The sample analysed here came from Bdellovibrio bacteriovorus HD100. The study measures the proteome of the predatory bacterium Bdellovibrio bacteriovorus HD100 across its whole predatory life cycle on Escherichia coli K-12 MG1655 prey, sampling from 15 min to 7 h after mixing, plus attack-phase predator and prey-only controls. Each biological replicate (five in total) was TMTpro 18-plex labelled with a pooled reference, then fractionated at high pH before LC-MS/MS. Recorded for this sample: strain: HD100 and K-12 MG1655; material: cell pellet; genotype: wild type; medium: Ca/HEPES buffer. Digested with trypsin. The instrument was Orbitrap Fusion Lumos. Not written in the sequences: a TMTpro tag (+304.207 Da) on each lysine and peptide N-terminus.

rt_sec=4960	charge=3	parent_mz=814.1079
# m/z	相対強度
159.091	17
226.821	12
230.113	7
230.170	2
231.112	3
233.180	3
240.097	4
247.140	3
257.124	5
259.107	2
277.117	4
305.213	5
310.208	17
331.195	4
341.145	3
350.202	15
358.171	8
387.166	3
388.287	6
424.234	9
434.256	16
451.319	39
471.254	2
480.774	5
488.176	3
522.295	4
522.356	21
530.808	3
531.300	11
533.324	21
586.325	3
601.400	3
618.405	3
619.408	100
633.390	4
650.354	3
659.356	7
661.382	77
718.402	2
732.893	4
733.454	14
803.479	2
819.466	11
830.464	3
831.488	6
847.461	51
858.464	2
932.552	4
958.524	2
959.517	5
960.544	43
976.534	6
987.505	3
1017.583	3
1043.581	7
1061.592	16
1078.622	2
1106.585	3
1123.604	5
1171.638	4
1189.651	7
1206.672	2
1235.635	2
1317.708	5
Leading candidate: EVQWLTQQFENNPAK
Posterior probability: 99%
Formula: C98[13C]14H172N24[15N]4O32; Mass error: -1.0 ppm; Share of listed intensity explained: 80%; From protein: oxoglutarate dehydrogenase (succinyl-transferring) (sucA, Q6MJP2); Location: 140-154; Species: Bdellovibrio bacteriovorus; Observed mass: 2439.302 Da; Residues whose order the peaks leave open: E10-N11
Peaks accounted for: y3 (619.408) | b3 (661.382) | b4 (847.461) | b5 (960.544) | y1 (451.319) | y2 (522.356) | b2 (533.324) | Imm-W (159.091) | y3^2+ (310.208) | b6 (1061.592) | b1 (434.256) | y4 (733.454) | a4 (819.466) | TQQ internal (358.171) | TQ internal (230.113) | b6-H2O (1043.581) | b7 (1189.651) | y6 (976.534) | QQ internal (257.124) | b8 (1317.708) | y7 (1123.604) | intact tag (305.213) | y6-NH3 (959.517) | a3 (633.390) | b7-H2O (1171.638) | a5 (932.552) | FE internal (277.117) | y5-NH3 (830.464) | y3-H2O (601.400) | y7-NH3 (1106.585) | y6-H2O (958.524) | LTQQ internal (471.254) | FE-H2O internal (259.107)